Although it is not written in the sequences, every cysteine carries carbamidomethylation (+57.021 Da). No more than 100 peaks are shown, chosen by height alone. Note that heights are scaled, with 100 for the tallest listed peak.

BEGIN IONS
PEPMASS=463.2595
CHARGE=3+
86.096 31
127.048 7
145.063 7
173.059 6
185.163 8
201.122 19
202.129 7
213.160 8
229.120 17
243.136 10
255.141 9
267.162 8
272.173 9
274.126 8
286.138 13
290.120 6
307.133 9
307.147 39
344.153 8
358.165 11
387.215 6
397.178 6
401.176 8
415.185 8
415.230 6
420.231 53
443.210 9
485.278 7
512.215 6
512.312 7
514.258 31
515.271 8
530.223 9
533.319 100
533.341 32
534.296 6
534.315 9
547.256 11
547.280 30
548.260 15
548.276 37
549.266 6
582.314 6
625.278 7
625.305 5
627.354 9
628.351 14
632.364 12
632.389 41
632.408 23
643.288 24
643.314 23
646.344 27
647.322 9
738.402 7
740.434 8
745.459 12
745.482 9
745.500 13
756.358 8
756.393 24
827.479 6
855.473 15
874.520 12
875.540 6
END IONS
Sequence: GDLDLELVLLCK
P(correct): 0.99
PTMs: only the fixed ones
Elemental formula: C61H106N14O20S
Calculated monoisotopic mass: 1386.7429 Da
Cleavages seen: 9 of 11
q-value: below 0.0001
Source protein: Interleukin enhancer-binding factor 3 (ILF3, Q12906)
Species: Homo sapiens
Explained peaks: 533.319 (y4), 420.231 (y3), 632.389 (y5), 307.147 (y2), 514.258 (b5), 86.096 (Imm-L/I), 756.393 (b7), 643.288 (b6), 286.138 (b3), 745.459 (y6), 874.520 (y7), 358.165 (DLE internal), 267.162 (y4^2), 401.176 (b4), 625.278 (b6-H2O), 145.063 (a2), 173.059 (b2), 290.120 (y2-NH3)

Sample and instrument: Taxon: Homo sapiens. Cleaved with trypsin. Acquisition was done on TripleTOF 5600.